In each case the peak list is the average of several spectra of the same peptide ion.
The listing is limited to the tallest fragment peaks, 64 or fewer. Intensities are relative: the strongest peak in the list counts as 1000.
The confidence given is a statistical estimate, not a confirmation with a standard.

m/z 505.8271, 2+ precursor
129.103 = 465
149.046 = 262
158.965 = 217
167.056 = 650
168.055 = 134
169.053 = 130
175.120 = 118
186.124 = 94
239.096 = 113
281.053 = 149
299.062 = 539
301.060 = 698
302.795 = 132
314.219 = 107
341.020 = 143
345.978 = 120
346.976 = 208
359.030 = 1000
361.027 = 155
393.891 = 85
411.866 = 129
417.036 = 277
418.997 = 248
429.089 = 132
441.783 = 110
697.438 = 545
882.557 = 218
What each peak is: 697.438: y6 | 882.557: y8 | 441.783: y8++ | 186.124: b2 | 314.219: b3 | 129.103: y1-H2O
Proposed peptides:
1. KGKPTRPVK | 90%
Mods: none
Molecular formula: C45H83N15O11
Calculated monoisotopic mass: 1009.6396 Da
Explained intensity: 21%
Cleavages seen: 3 of 8
Protein match: Penicillin-binding protein 1B (mrcB, P02919)

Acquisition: The sample is from Escherichia coli. The method of fragmentation was HCD.